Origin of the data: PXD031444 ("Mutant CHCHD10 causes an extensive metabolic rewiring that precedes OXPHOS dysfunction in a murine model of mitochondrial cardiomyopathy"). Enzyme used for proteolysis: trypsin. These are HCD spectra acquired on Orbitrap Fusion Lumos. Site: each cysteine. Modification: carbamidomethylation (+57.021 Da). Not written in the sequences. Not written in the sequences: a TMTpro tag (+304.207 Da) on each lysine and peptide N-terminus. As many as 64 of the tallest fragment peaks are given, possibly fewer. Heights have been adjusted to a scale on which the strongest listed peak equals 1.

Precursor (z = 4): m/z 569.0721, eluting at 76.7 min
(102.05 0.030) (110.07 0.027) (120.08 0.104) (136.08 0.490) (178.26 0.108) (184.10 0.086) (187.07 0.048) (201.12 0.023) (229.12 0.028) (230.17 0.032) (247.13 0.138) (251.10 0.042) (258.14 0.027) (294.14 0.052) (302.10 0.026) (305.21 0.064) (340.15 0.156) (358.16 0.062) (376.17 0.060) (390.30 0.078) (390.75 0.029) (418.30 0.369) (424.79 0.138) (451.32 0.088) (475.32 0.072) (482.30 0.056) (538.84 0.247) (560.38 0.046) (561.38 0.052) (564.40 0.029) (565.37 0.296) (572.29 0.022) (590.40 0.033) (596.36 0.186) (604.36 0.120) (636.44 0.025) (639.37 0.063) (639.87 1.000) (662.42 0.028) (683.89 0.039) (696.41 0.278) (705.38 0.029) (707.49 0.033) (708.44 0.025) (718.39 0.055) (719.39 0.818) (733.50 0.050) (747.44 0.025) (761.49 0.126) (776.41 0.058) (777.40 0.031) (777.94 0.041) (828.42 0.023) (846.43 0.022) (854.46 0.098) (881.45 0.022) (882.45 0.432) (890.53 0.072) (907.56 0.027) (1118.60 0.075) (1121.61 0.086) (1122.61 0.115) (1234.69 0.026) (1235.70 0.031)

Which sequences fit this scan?
IGEDYISDLDQLRK [firm, 99%]

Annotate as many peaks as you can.
y1 = 451.32; y4^2 = 424.79; y5^2 = 482.30; y6^2 = 538.84; y7^2 = 596.36; y8^2 = 639.87; y9^2 = 696.41; y10^2 = 777.94; b1 = 418.30; b2 = 475.32; b3 = 604.36; b4 = 719.39; b5 = 882.45; y2-17 = 590.40; a1 = 390.30; a5 = 854.46; GE internal = 187.07; IS internal = 201.12; DL internal = 229.12; GED internal = 302.10; Imm-E = 102.05; Imm-Y = 136.08; cleaved tag = 305.21

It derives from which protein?
Glycogen phosphorylase, muscle form (Pygm, Q9WUB3), residues 508 to 521.

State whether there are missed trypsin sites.
The enzyme failed to cut after R13, giving a count of 1.

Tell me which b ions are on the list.
b1, b2, b3, b4 and b5.